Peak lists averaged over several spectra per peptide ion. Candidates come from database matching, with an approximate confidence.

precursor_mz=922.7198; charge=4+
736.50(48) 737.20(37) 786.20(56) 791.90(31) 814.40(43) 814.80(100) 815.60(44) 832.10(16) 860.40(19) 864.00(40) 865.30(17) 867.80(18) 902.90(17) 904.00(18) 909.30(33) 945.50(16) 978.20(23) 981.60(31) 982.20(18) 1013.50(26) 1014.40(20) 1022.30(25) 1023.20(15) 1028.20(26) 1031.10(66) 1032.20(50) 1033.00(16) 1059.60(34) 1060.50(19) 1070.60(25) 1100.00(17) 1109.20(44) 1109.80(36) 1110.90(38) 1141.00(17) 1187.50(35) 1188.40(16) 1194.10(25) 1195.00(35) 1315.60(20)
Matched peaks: 814.80 y15 2+, 864.00 y16 2+ +V, 978.20 y18 2+ +DL, 832.10 b14 2+, 867.80 b15 2+ +A, 981.60 b17 2+ +DL, 1031.10 b18 2+ +V, 1059.60 b19 2+ +G, 1109.20 b20 2+ +V, 1187.50 b21 2+ +R, 1028.20 b28 3+, 1110.90 b30 3+ +FT, 791.90 y7 or b21 3+, 1022.30 b18-H2O 2+ or b28-H2O 3+, 1070.60 y20 2+ or y29 3+
Hits:
1. HTIQGDYIDTM(+15.99)EEIADLVGVRPNLLSLAFTDPK - high
Theoretical neutral mass: 3686.8502 Da; Protein match: Flavin-containing monooxygenase 5 (Fmo5, Q8K4C0); Residues: 426-458; Taxon: Rattus norvegicus

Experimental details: Source species: Rattus norvegicus. Fragmentation: CID. MS2 resolution: low (0.5 m/z tolerance).